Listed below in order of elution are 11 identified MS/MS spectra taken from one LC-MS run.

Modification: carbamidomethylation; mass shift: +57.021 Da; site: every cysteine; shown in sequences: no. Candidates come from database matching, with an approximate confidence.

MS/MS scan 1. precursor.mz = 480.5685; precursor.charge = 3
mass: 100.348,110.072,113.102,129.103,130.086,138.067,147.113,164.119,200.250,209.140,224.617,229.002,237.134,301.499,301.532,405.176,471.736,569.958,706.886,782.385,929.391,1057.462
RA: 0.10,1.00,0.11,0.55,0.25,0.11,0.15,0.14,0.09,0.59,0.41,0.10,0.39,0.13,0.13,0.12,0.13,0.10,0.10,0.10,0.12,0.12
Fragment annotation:
| m/z | ion |
|---|---|
| 147.113 | y1 +K |
| 237.134 | b2 +HV |
| 405.176 | b7^2+ |
| 129.103 | y1-H2O |
| 130.086 | y1-NH3 |
| 471.736 | y9-NH3^2+ |
| 209.140 | a2 |
| 110.072 | H immonium |
Putative peptide: HVEDGDRVEAGQK
Confidence: strong
Modifications: none
Order taken from the database: H1-V2, E3-R7, V8-Q12

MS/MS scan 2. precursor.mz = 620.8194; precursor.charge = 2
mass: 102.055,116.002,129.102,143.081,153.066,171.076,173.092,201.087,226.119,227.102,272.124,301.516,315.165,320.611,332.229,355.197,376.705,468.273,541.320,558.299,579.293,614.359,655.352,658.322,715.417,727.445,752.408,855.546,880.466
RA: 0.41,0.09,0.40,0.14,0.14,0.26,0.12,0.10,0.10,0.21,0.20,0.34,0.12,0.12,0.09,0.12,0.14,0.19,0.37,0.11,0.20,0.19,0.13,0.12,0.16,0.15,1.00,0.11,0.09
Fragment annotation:
| m/z | ion |
|---|---|
| 558.299 | y6 |
| 655.352 | y7 +P |
| 752.408 | y8 +P |
| 376.705 | y8^2+ |
| 880.466 | y9 +Q |
| 171.076 | b2-H2O |
| 272.124 | b3-H2O |
Putative peptide: TSTAQPPPASGAR
Confidence: strong
Modifications: none
Order taken from the database: T1-A4, P8-R13
Probable co-eluting peptide: SAPEKIPNAGKK, charge 2, m/z 620.36; its peaks: y3 332.229, y6 614.359, y7 727.445, y8 855.546

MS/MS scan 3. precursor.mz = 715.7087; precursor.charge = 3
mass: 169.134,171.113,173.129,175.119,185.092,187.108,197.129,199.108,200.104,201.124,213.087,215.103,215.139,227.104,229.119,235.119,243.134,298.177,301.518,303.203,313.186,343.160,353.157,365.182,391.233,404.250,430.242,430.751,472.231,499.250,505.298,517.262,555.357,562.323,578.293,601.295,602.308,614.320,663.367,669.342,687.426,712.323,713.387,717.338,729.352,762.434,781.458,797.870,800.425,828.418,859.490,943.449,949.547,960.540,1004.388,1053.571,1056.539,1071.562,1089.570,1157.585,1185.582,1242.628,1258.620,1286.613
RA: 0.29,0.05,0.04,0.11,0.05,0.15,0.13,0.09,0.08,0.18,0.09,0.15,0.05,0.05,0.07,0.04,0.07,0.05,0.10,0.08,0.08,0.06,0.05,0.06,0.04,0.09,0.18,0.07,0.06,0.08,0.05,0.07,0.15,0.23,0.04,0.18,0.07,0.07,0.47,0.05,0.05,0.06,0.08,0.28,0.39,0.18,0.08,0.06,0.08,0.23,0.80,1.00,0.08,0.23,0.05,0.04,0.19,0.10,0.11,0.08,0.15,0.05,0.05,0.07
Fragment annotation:
| m/z | ion |
|---|---|
| 303.203 | y3 +GVK |
| 404.250 | y4 +T |
| 505.298 | y5 +T |
| 562.323 | y6 +G |
| 663.367 | y7 +T |
| 762.434 | y8 +V |
| 859.490 | y9 +P |
| 430.242 | y9^2+ |
| 960.540 | y10 +T |
| 1089.570 | y11 +E |
| 215.103 | b2 +DV |
| 601.295 | b5 +RTE |
| 729.352 | b6 +Q |
| 365.182 | b6^2+ |
| 828.418 | b7 +V |
| 943.449 | b8 +D |
| 472.231 | b8^2+ |
| 1056.539 | b9 +I |
| 1185.582 | b10 +E |
| 1286.613 | b11 +T |
| 1071.562 | y11-H2O |
| 712.323 | b6-NH3 |
| 187.108 | a2 |
| 800.425 | a7 |
| 1157.585 | a10 |
| 169.134 | int PV-CO |
| 171.113 | int TP-CO |
| 173.129 | int VT-CO |
| 197.129 | int PV |
| 199.108 | int TP |
| 201.124 | int VT |
| 215.139 | int IE-CO |
| 229.119 | int DI |
| 243.134 | int IE |
| 298.177 | int TPV |
| 343.160 | int QVD |
Putative peptide: DVRTEQVDIETPVTGTTGVK
Confidence: very strong
Modifications: none
Order taken from the database: D1-V2, R3-E5, G18-K20

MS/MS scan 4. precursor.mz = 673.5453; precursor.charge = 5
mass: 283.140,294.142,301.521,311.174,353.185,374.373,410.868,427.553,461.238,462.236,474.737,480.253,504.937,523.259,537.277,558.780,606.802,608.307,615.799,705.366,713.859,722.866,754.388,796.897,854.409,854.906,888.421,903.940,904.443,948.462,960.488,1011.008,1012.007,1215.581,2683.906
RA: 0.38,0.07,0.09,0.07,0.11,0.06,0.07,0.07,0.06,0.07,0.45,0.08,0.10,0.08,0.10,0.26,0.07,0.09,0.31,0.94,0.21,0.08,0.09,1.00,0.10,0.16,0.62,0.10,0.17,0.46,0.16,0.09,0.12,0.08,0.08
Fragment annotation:
| m/z | ion |
|---|---|
| 480.253 | y4 |
| 537.277 | y5 +G |
| 608.307 | y6 +A |
| 705.366 | y7 +P |
| 353.185 | y7^2+ |
| 796.897 | y15^2+ |
| 854.409 | y16^2+ +D |
| 903.940 | y17^2+ +V |
| 960.488 | y18^2+ +L |
| 1011.008 | y19^2+ +T |
| 948.462 | b10 |
| 474.737 | b10^2+ |
| 523.259 | b11^2+ +P |
| 558.780 | b12^2+ +A |
| 615.799 | b13^2+ +N |
| 410.868 | b13^3+ |
| 722.866 | b15^2+ +LT |
| 606.802 | b13-H2O^2+ |
| 713.859 | b15-H2O^2+ |
| 283.140 | int PAN |
| 854.906 | y16^2+ iso1 |
| 904.443 | y17^2+ iso1 |
Putative peptide: GHGRPVSAGEPANLTLVDPAYRGEVDPAGFASR
Confidence: strong
Modifications: none
Order taken from the database: G1-E10, P19-D26, F30-R33

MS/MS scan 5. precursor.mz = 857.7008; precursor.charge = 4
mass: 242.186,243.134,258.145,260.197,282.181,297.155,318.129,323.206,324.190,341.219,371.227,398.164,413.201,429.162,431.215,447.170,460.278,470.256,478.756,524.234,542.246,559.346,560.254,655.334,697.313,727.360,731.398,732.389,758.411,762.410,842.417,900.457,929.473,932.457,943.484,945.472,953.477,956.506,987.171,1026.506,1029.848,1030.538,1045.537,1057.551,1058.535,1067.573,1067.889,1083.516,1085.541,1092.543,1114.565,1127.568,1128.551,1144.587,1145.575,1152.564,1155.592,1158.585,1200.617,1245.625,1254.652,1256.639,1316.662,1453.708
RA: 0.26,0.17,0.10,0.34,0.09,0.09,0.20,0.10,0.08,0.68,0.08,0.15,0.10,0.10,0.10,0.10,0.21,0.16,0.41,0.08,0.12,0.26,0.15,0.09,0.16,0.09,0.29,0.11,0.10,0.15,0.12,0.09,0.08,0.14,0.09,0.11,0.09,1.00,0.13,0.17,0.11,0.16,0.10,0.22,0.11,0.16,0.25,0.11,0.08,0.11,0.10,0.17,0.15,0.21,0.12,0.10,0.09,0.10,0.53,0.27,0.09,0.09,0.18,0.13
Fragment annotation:
| m/z | ion |
|---|---|
| 260.197 | y2 +IK |
| 460.278 | y4 +AE |
| 559.346 | y5 +V |
| 731.398 | y7 +GD |
| 956.506 | y9 +PQ |
| 478.756 | y9^2+ |
| 1057.551 | y10 +T |
| 1144.587 | y11 +S |
| 1245.625 | y12 +T |
| 1316.662 | y13 +A |
| 1453.708 | y14 +H |
| 727.360 | y14^2+ |
| 1200.617 | y23^2+ |
| 1029.848 | y29^3+ |
| 1067.573 | y30^3+ +L |
| 341.219 | b3 +NLL |
| 470.256 | b4 +E |
| 900.457 | b8 |
| 242.186 | y2-H2O |
| 371.227 | y3-H2O |
| 842.417 | y8-NH3 |
| 1127.568 | y11-NH3 |
| 323.206 | b3-H2O |
| 324.190 | b3-NH3 |
| 655.334 | b6-NH3 |
| 243.134 | int LE |
| 318.129 | int TTD |
| 398.164 | int PQGD |
| 413.201 | int PSEV |
| 431.215 | int TTDL |
| 447.170 | int ETTD |
Putative peptide: NLLETTDLKPSEVVHLNAHATSTPQGDVAEIK
Confidence: strong
Modifications: none
Order taken from the database: N1-L2, T5-L8, P10-A18, P24-Q25, G26-D27, A29-E30, I31-K32

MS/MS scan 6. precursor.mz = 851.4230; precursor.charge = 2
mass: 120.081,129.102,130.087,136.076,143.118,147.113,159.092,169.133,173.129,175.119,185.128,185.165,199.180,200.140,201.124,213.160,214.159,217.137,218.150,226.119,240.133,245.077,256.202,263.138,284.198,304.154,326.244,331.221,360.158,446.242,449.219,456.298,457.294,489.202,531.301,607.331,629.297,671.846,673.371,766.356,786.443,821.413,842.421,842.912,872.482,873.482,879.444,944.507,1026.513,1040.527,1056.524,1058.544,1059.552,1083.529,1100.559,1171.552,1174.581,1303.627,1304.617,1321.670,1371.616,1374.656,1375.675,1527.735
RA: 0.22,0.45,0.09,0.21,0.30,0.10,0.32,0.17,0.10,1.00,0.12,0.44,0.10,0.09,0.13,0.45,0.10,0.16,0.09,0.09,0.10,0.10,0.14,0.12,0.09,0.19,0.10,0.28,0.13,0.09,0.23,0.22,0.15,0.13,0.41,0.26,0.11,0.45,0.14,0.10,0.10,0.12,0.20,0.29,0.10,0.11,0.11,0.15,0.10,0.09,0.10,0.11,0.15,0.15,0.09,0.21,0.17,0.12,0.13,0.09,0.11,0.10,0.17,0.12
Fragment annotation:
| m/z | ion |
|---|---|
| 175.119 | y1 +R |
| 331.221 | y2 +R |
| 531.301 | y4 +AE |
| 1100.559 | y9 |
| 607.331 | y10^2+ +L |
| 671.846 | y11^2+ +E |
| 360.158 | b3 +LMD |
| 489.202 | b4 +E |
| 1056.524 | b9 |
| 1171.552 | b10 +D |
| 1371.616 | b12 +AE |
| 1527.735 | b13 +R |
| 629.297 | y5-NH3 |
| 766.356 | y6-NH3 |
| 879.444 | y7-NH3 |
| 1026.513 | y8-NH3 |
| 1083.529 | y9-NH3 |
| 217.137 | a2 |
| 842.421 | prec-H2O^2+ |
| 842.912 | prec-NH3^2+ |
| 245.077 | int DE |
| 120.081 | F immonium |
Putative peptide: LMDELGFLHDAERR
Confidence: very strong
Modifications: none
Order taken from the database: L1-D3, G6-H9, A11-E12

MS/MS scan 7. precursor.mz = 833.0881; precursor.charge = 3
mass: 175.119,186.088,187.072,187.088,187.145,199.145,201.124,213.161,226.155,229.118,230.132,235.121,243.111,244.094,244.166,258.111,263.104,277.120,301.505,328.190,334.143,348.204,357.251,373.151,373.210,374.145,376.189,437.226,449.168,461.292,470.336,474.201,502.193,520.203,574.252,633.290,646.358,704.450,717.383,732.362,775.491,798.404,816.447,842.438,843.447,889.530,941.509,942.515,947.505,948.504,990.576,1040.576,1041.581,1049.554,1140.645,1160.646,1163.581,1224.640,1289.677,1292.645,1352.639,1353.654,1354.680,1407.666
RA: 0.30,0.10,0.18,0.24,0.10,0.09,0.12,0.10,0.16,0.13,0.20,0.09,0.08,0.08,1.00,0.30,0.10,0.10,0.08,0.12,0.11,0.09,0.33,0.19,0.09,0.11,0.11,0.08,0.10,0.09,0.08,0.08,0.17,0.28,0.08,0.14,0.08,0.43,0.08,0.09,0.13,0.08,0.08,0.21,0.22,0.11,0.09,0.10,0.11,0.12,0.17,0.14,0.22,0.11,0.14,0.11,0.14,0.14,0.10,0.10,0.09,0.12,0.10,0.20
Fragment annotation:
| m/z | ion |
|---|---|
| 244.166 | y2 +PK |
| 357.251 | y3 +L |
| 470.336 | y4 +L |
| 704.450 | y6 +PH |
| 775.491 | y7 +A |
| 889.530 | y8 +N |
| 990.576 | y9 +T |
| 1224.640 | y11 +SM[Oxidation] |
| 798.404 | y15^2+ |
| 258.111 | b3 +AGE |
| 520.203 | b5 +FD |
| 633.290 | b6 +I |
| 732.362 | b7 +V |
| 226.155 | y2-H2O |
| 1160.646 | y11-CH4SO |
| 502.193 | b5-H2O |
| 186.088 | int AGG |
| 243.111 | int GGQ |
| 328.190 | int DIV |
| 334.143 | int GEF |
| 348.204 | int PHL |
| 376.189 | int FDI |
| 449.168 | int GEFD |
| 461.292 | int PHLL |
Putative peptide: AGEFDIVVAGGQESM[Oxidation]TNAPHLLPK
Confidence: very strong
Modifications: oxidation on M15
Order taken from the database: A1-E3, F4-D5, V8-A9, G10-E13, S14-M15, P19-H20, P23-K24

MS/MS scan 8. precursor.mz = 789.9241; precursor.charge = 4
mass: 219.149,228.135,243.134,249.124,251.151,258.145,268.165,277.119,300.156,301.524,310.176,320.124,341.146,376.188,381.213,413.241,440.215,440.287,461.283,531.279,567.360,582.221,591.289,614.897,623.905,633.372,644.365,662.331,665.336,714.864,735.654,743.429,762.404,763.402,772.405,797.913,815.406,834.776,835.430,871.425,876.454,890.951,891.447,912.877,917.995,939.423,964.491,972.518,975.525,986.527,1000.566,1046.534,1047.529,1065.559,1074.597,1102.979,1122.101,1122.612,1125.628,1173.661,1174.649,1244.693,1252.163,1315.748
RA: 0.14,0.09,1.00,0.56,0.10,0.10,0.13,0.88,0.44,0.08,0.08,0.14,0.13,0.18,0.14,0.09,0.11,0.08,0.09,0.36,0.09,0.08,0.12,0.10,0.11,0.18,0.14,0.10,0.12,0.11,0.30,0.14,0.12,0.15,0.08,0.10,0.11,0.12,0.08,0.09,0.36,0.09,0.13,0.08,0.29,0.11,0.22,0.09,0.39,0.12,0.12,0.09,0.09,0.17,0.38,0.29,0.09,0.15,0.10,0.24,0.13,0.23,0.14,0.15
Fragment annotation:
| m/z | ion |
|---|---|
| 461.283 | y4 |
| 633.372 | y6 +TA |
| 762.404 | y7 +E |
| 876.454 | y8 +N |
| 975.525 | y9 +V |
| 1074.597 | y10 +V |
| 1173.661 | y11 +V |
| 1244.693 | y12 +A |
| 1315.748 | y13 +A |
| 917.995 | y18^2+ |
| 986.527 | y19^2+ +H |
| 1065.559 | y21^2+ +SA |
| 1122.101 | y22^2+ +L |
| 834.776 | y25^3+ +STA |
| 243.134 | b2 +IE |
| 413.241 | b4 +LG |
| 300.156 | int ELG |
| 591.289 | int PDVAHA |
| 1122.612 | y22^2+ iso1 |
Putative peptide: IELGEISTALSAHPDVAHAAVVVNETAGTKR
Confidence: very strong
Modifications: none
Order taken from the database: I1-E2, L3-G4, E5-I6, S7-A9, S11-A12, P14-H18, T26-A27, G28-R31

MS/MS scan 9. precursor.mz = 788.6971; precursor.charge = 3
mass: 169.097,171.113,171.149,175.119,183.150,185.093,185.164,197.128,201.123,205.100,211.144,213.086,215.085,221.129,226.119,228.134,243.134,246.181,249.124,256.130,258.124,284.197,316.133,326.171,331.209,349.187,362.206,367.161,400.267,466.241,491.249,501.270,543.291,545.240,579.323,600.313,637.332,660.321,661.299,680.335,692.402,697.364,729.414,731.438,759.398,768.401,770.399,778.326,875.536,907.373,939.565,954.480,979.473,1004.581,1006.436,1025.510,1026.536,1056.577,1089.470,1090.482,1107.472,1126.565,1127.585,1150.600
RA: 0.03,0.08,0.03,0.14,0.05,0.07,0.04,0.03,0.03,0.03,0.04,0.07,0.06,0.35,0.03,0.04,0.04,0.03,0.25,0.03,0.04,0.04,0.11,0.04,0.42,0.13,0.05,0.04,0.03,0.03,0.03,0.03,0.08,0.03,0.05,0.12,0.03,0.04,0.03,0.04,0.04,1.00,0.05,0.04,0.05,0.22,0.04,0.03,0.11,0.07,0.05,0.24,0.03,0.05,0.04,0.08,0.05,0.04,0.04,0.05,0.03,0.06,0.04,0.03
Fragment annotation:
| m/z | ion |
|---|---|
| 175.119 | y1 +R |
| 331.209 | y3 +GV |
| 543.291 | y5 +PD |
| 600.313 | y6 +G |
| 697.364 | y7 +P |
| 349.187 | y7^2+ |
| 768.401 | y8 +A |
| 954.480 | y9 +W |
| 1025.510 | y10 +A |
| 1126.565 | y11 +T |
| 249.124 | b2 +TF |
| 362.206 | b3 +L |
| 491.249 | b4 +E |
| 778.326 | b7 +DGD |
| 907.373 | b8 +E |
| 1006.436 | b9 +V |
| 1107.472 | b10 +T |
| 680.335 | y7-NH3 |
| 1089.470 | b10-H2O |
| 221.129 | a2 |
| 169.097 | int AP |
| 185.093 | int PD-CO |
| 201.123 | int VT |
| 213.086 | int PD |
| 226.119 | int APG |
| 243.134 | int LE |
| 258.124 | int AW |
| 367.161 | int PGPD |
| 1090.482 | b10-H2O iso1 |
Putative peptide: TFLEDGDEVTMTAWAPGPDGVR
Confidence: strong
Modifications: none
Order taken from the database: T1-F2, D5-D7, P18-D19, G20-V21

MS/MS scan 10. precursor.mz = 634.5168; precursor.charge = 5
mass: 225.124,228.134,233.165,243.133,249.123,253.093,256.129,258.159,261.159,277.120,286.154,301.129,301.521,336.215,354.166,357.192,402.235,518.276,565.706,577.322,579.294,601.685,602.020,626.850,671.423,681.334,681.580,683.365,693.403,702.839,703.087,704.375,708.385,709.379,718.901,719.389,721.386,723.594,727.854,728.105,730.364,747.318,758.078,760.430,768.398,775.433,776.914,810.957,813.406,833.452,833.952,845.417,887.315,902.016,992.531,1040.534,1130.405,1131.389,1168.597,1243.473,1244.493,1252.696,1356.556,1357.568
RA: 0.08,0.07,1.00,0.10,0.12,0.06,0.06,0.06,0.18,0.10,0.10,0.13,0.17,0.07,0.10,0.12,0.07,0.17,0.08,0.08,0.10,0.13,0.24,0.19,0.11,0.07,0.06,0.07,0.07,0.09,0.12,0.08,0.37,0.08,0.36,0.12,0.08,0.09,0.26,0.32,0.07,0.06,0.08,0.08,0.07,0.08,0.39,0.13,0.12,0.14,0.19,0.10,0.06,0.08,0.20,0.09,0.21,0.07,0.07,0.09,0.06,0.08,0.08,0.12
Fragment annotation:
| m/z | ion |
|---|---|
| 402.235 | y4 |
| 813.406 | y9 |
| 1040.534 | y11 +AR |
| 577.322 | y12^2+ +L |
| 1252.696 | y13 +V |
| 626.850 | y13^2+ |
| 708.385 | y14^2+ +Y |
| 776.914 | y15^2+ +H |
| 518.276 | y15^3+ |
| 833.452 | y16^2+ +L |
| 845.417 | y23^3+ |
| 261.159 | b2 +FI |
| 768.398 | y15-NH3^2+ |
| 233.165 | a2 |
| 256.129 | int PGT |
| 833.952 | y16^2+ iso1 |
Putative peptide: FITSGEHDMEENILHYVLARPEGAGPGTK
Confidence: strong
Modifications: none
Order taken from the database: F1-I2, T3-E6, H7-I13, A19-R20, P21-G25, P26-K29

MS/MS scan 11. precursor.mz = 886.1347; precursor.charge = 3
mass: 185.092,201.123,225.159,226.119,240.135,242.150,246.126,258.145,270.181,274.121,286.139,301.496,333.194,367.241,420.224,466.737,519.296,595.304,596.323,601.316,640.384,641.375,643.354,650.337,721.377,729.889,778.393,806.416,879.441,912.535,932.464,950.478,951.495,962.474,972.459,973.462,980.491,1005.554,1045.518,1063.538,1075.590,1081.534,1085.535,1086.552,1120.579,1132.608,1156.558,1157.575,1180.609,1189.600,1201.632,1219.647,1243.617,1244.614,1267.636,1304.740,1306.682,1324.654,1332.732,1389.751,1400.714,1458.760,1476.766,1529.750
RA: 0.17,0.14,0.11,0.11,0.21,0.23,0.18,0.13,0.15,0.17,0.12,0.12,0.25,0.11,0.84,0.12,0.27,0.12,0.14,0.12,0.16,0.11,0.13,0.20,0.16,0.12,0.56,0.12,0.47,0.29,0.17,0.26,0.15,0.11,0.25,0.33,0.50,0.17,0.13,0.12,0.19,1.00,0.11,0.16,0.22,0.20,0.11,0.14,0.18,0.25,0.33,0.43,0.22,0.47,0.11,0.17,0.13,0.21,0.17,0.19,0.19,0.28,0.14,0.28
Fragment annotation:
| m/z | ion |
|---|---|
| 333.194 | y2 +WK |
| 420.224 | y3 +S |
| 519.296 | y4 +V |
| 650.337 | y5 +M |
| 721.377 | y6 +A |
| 778.393 | y7 +G |
| 879.441 | y8 +T |
| 980.491 | y9 +T |
| 1081.534 | y10 +T |
| 1180.609 | y11 +V |
| 1267.636 | y12 +S |
| 1324.654 | y13 +G |
| 1243.617 | y23^2+ |
| 270.181 | b3 +LGV |
| 367.241 | b4 +P |
| 912.535 | b8 |
| 1075.590 | b9 +Y |
| 1132.608 | b10 +G |
| 1219.647 | b11 +S |
| 1332.732 | b12 +L |
| 1389.751 | b13 +G |
| 1476.766 | b14 +S |
| 962.474 | y9-H2O |
| 1063.538 | y10-H2O |
| 1201.632 | b11-H2O |
| 601.316 | b11-H2O^2+ |
| 1458.760 | b14-H2O |
| 729.889 | b14-H2O^2+ |
| 1304.740 | a12 |
| 201.123 | int SL |
| 240.135 | int GSL-H2O |
| 246.126 | int SW-CO |
| 258.145 | int GSL |
| 274.121 | int SW |
| 643.354 | int PLRFE |
| 806.416 | int PLRFEY |
Putative peptide: LGVPLRFEYGSLGSVTTTGAMVSWK
Confidence: very strong
Modifications: none
Order taken from the database: L1-G2, L5-E8, W24-K25

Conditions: The sample derives from Streptomyces peucetius subsp. caesius. Peptides were generated by digestion with trypsin. The measurements used Q Exactive HF as the mass spectrometer and HCD for fragmentation.